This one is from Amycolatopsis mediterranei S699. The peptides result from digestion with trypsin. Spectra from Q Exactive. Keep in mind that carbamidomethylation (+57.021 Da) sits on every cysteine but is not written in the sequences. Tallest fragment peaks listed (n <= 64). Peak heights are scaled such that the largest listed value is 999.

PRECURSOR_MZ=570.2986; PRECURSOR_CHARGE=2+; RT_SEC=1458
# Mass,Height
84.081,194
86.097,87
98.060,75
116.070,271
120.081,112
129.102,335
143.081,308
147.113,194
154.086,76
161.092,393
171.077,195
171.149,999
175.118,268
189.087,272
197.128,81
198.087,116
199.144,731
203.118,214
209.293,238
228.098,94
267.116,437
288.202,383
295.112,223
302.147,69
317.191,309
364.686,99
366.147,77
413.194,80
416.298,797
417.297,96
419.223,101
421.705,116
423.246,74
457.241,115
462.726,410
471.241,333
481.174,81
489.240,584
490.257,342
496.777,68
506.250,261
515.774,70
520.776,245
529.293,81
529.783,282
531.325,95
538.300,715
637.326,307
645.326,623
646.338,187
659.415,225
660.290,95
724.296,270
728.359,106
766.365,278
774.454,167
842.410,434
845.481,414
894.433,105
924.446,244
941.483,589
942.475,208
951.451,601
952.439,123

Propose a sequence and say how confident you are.
M[Oxidation]FADKDLRK, 0.99

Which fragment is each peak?
  84.081 K-NH3 immonium
  86.097 L/I immonium
  120.081 F immonium
  129.102 y1-H2O+
  147.113 y1+
  267.116 a2+
  295.112 b2+
  302.147 b3-CH4SO+
  366.147 b3+
  416.298 y3+
  423.246 y7++
  481.174 b4+
  496.777 y8++
  531.325 y4+
  538.300 precursor-CH4SO++
  659.415 y5+
  724.296 b6+
  774.454 y6+
  845.481 y7+